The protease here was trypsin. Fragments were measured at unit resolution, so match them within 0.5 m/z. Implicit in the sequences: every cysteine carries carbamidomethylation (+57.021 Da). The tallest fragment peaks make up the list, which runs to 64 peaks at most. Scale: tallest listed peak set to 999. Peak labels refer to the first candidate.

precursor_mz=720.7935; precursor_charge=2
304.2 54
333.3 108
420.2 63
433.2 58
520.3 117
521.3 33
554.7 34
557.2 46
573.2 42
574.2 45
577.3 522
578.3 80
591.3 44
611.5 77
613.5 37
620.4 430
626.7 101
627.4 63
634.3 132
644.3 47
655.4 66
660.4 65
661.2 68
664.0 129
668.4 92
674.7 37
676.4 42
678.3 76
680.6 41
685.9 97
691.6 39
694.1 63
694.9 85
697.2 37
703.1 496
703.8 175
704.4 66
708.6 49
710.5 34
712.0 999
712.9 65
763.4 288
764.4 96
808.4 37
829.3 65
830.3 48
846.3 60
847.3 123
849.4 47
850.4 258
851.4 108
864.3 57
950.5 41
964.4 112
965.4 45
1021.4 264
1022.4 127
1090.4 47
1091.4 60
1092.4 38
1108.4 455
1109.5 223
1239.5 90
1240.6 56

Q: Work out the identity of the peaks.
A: 304.2 is y2 +ER, 433.2 is y3 +E, 520.3 is y4 +S, 577.3 is y5 +G, 763.4 is y6 +W, 850.4 is y7 +S, 964.4 is y8 +N, 1021.4 is y9 +G, 1108.4 is y10 +S, 1239.5 is y11 +M, 620.4 is y11^2, 664.0 is y12^2 +S, 333.3 is b3 +NSM, 420.2 is b4 +S, 591.3 is b6 +GN, 678.3 is b7 +S, 864.3 is b8 +W, 1091.4 is y10-NH3, 573.2 is b6-H2O, 574.2 is b6-NH3, 660.4 is b7-H2O, 661.2 is b7-NH3, 846.3 is b8-H2O, 847.3 is b8-NH3, 712.0 is precursor-H2O^2, 521.3 is y4 13C, 578.3 is y5 13C, 764.4 is y6 13C, 851.4 is y7 13C, 965.4 is y8 13C, 1022.4 is y9 13C, 1092.4 is y10-NH3 13C, 1109.5 is y10 13C, 1240.6 is y11 13C

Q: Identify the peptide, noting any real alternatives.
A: NSMSGNSWGSEER (99%)

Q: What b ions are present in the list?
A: b3, b4, b6, b7 and b8.

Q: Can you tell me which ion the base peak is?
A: That peak, m/z 712.0, is precursor-H2O^2: the whole peptide after loss of water.

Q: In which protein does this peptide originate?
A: Galectin (A0A8W8LC26), residues 239 to 251; the same sequence is also encoded elsewhere (other genes: 1).